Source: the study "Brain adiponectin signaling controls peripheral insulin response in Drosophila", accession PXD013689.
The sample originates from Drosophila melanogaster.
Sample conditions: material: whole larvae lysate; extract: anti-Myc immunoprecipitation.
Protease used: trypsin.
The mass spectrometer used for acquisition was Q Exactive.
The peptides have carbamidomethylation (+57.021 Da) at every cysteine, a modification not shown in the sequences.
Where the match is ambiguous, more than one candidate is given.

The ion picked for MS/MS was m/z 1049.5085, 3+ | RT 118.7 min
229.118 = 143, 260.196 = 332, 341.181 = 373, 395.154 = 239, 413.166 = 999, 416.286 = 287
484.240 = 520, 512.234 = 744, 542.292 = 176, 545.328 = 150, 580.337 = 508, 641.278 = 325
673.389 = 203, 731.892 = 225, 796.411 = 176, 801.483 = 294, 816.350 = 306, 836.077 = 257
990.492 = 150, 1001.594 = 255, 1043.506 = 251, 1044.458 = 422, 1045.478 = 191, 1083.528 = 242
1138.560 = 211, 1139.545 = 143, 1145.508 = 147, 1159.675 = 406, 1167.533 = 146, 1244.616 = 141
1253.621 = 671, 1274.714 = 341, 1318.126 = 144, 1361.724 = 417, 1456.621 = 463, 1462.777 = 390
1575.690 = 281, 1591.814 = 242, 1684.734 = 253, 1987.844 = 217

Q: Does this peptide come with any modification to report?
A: Yes, the peptide is modified: cyclisation to pyroglutamate on the N-terminus.

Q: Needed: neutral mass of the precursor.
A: The expression (m/z − 1.00728) × 3 evaluates to 3145.504 Da.

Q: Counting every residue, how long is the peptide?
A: Residues: 29.

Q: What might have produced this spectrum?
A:
* [Gln->pyro-Glu]-QVSDVEPDKWSSDVETSDGTSIKQEGVLK, 0.99

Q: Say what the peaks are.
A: [(260.196, "y2"), (416.286, "y4"), (545.328, "y5"), (673.389, "y6"), (801.483, "y7"), (1001.594, "y9"), (1159.675, "y11"), (580.337, "y11++"), (1361.724, "y13"), (1462.777, "y14"), (731.892, "y14++"), (1591.814, "y15"), (796.411, "y15++"), (990.492, "y19++"), (1083.528, "y20++"), (1253.621, "y23++"), (413.166, "b4"), (512.234, "b5"), (641.278, "b6"), (1167.533, "b10"), (1456.621, "b13"), (1684.734, "b15"), (1987.844, "b18"), (1244.616, "y23-H2O++"), (395.154, "b4-H2O"), (484.240, "a5"), (1043.506, "parent-H2O+++"), (229.118, "int(VE)"), (341.181, "int(PDK)")]

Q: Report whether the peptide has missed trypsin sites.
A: The chain stayed uncut after K9 and K23, which makes 2.